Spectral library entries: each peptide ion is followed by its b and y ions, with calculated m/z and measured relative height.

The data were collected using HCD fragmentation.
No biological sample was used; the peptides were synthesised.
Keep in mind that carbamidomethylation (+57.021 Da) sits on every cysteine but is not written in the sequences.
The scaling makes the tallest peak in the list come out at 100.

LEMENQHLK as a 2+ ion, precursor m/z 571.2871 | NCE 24
147.113  11 y1
243.134  65 b2
260.197  7 y2
450.224  57 y7++
514.745  27 y8++
639.357  11 y5
768.400  22 y6
882.377  8 b7
899.440  100 y7
995.461  10 b8
1028.483  9 y8

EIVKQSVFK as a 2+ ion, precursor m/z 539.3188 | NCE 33
147.113  62 y1
243.134  50 b2
294.181  64 y2
342.202  5 b3
368.721  20 y6++
393.250  8 y3
418.255  36 y7++
474.797  11 y8++
480.282  30 y4
598.356  6 b5
608.340  54 y5
685.388  13 b6
736.435  100 y6
784.456  7 b7
835.504  98 y7
931.525  6 b8

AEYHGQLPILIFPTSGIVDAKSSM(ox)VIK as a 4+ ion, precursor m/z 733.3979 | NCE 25
440.252  2 y8++
448.717  14 b8++
505.259  11 b9++
516.948  13 y15+++
561.801  31 b10++
565.971  12 y16+++
618.343  15 b11++
632.352  2 y12++
675.869  3 y13++
686.289  2 b6
691.877  3 b12++
711.406  3 y20+++
726.392  4 y14++
774.919  100 y15++
799.373  9 b7
848.453  44 y16++
879.497  1 y8
904.995  22 y17++
961.537  11 y18++
994.524  2 y9
1009.510  15 b9
1018.079  2 y19++
1093.592  2 y10
1122.594  17 b10
1235.678  8 b11
1382.747  2 b12

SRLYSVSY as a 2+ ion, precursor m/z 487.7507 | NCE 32
182.081  100 y1
244.140  5 b2
269.113  74 y2
304.164  1 b5++
357.224  5 b3
397.214  4 b7++
520.288  14 b4
607.320  55 b5
706.388  58 b6
793.420  39 b7

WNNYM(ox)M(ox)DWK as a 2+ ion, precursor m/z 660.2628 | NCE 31
147.113  41 y1
301.130  56 b2
333.192  100 y2
415.172  11 b3
448.219  16 y3
578.236  3 b4
595.254  32 y4
742.290  30 y5
905.353  28 y6
1019.396  53 y7
1133.439  45 y8

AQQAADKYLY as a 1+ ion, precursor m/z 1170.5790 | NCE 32
200.103  46 b2
295.165  4 y2
328.162  51 b3
399.199  53 b4
470.236  31 b5
585.263  29 b6
586.324  30 y4
701.350  11 y5
713.358  17 b7
772.388  11 y6
843.425  7 y7
876.421  100 b8
971.483  6 y8
989.505  40 b9

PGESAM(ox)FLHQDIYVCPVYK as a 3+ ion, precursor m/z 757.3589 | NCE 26
147.113  20 y1
155.081  40 b2
284.124  50 b3
310.176  50 y2
493.724  30 b9++
506.297  40 y4
557.753  30 b10++
589.229  10 b6
615.266  100 b11++
666.328  40 y5
671.808  50 b12++
711.348  30 y11++
753.340  40 b13++
765.396  30 y6
802.874  20 b14++
841.424  10 y13++
849.381  20 b8
882.890  20 b15++
914.942  20 y14++
928.460  70 y7
950.460  20 y15++
980.950  10 b17++
986.440  20 b9
993.976  30 y16++
1041.544  30 y8
1058.498  30 y17++
1087.008  70 y18++
1156.571  30 y9
1284.629  20 y10

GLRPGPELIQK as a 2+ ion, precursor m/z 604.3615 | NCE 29
147.113  28 y1
275.171  34 y2
327.214  22 b3
354.195  6 b7++
388.255  11 y3
410.737  29 b8++
467.279  12 b9++
501.340  9 y4
519.309  3 y9++
531.309  8 b10++
707.383  29 b7
820.468  76 b8
881.509  21 y8
933.552  100 b9
1061.610  45 b10

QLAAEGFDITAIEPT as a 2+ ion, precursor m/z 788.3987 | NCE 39
120.066  14 y1
217.118  100 y2
242.150  8 b2
313.187  8 b3
384.224  4 b4
513.267  3 b5
570.288  2 b6
717.357  3 b7
832.384  8 b8

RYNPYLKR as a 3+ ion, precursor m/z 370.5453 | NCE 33
175.119  36 y1
217.611  1 b3++
303.214  15 y2
320.172  14 b2
338.711  4 y5++
416.298  46 y3
434.215  100 b3
531.267  2 b4
579.361  22 y4
676.414  5 y5
694.331  3 b5

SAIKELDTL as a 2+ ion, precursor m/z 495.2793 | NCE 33
132.102  100 y1
159.076  53 b2
233.150  60 y2
272.160  12 b3
348.177  2 y3
379.208  4 b7++
400.255  8 b4
429.732  4 b8++
461.261  1 y4
529.298  34 b5
590.303  2 y5
642.382  31 b6
718.398  38 y6
757.409  66 b7
831.482  31 y7
858.457  18 b8
902.519  2 y8

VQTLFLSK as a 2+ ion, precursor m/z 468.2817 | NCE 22
147.113  2 y1
228.134  44 b2
234.145  5 y2
329.182  5 b3
347.229  3 y3
418.747  9 y7++
494.297  6 y4
607.381  9 y5
708.429  100 y6
836.488  13 y7

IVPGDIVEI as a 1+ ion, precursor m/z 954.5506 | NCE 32
213.160  10 b2
261.145  3 y2
482.261  93 b5
595.345  16 b6
694.413  4 b7
742.398  100 y7
823.456  4 b8
841.467  6 y8

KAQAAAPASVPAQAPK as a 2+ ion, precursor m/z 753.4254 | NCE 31
147.113  10 y1
200.139  6 b2
244.166  78 y2
315.203  12 y3
328.198  8 b3
399.235  15 b4
443.261  5 y4
470.272  20 b5
541.309  38 b6
611.351  55 y6
710.420  5 y7
797.452  9 y8
868.489  4 y9
895.500  27 b10
965.541  100 y10
1036.579  30 y11
1107.616  18 y12
1178.653  12 y13
1262.685  14 b14
1377.749  4 y15